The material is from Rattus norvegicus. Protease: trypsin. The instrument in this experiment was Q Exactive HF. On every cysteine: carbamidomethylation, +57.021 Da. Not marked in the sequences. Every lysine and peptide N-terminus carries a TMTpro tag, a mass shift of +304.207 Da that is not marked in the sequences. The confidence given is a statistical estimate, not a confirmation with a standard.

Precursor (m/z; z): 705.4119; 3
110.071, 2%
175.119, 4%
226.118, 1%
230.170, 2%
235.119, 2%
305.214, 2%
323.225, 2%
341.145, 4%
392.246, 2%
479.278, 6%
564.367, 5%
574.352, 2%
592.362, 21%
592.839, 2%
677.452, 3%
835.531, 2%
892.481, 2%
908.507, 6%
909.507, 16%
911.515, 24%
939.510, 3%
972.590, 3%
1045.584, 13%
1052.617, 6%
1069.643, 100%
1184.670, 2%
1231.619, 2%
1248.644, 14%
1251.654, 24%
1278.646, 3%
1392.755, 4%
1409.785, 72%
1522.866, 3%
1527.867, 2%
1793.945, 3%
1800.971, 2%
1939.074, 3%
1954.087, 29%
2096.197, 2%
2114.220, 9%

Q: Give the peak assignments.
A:
- y1, 175.119
- y4, 835.531
- y5, 972.590
- y6, 1069.643
- y7, 1184.670
- y7^2+, 592.839
- y9, 1409.785
- y10, 1522.866
- b1, 392.246
- b2, 479.278
- b3, 592.362
- b7, 1045.584
- y6-NH3, 1052.617
- y9-NH3, 1392.755
- b3-H2O, 574.352
- a3, 564.367
- precursor, 2114.220
- int. PQ, 226.118
- int. PH, 235.119
- int. PQD, 341.145
- imm(H), 110.071
- whole tag, 305.214

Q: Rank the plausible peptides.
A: SSIIPQDPHEVKR, 0.99